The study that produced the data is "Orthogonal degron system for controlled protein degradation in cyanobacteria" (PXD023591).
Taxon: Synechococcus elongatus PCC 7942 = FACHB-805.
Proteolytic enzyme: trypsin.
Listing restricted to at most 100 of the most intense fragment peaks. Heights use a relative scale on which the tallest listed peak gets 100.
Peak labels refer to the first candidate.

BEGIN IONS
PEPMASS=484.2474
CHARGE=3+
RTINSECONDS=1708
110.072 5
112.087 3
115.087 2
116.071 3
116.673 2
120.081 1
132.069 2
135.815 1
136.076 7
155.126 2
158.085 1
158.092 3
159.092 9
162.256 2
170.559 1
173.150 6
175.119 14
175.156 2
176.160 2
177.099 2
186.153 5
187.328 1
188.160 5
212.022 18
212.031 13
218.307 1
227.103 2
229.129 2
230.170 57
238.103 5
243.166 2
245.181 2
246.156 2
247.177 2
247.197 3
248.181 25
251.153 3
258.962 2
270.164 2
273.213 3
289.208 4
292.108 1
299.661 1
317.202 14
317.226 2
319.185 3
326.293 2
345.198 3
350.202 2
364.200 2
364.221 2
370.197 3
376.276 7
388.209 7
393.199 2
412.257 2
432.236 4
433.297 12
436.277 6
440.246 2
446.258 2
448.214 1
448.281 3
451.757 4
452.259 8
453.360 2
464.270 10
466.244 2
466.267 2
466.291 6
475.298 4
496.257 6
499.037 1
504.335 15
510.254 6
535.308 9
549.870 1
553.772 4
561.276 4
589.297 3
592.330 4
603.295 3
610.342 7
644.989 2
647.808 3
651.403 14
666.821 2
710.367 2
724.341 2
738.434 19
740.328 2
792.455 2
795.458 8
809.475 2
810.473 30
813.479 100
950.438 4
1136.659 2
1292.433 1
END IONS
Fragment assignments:
imm. R-NH3	112.087
imm. Y	136.076
y1-NH3	158.092
imm. W	159.092
y1	175.119
y2-NH3	229.129
whole tag	230.170
y2	246.156
b2^2+	251.153
a1	317.202
b1	345.198
b4^2+	364.200
y3	432.236
b6^2+	510.254
y8^2+	553.772
y4	561.276
b7^2+	603.295
b4-NH3	710.367
y5	724.341
y7	950.438
Peptide candidates:
1) [+229.1629]-DRPEYEWAR (good)
Mods: a TMT 6/10/11-plex tag on the N-terminus
Elemental formula: C62[13C]4H96N17[15N]O19
Calculated mass: 1449.7204 Da
Explained intensity: 24%
Cleavages seen: 7 of 8
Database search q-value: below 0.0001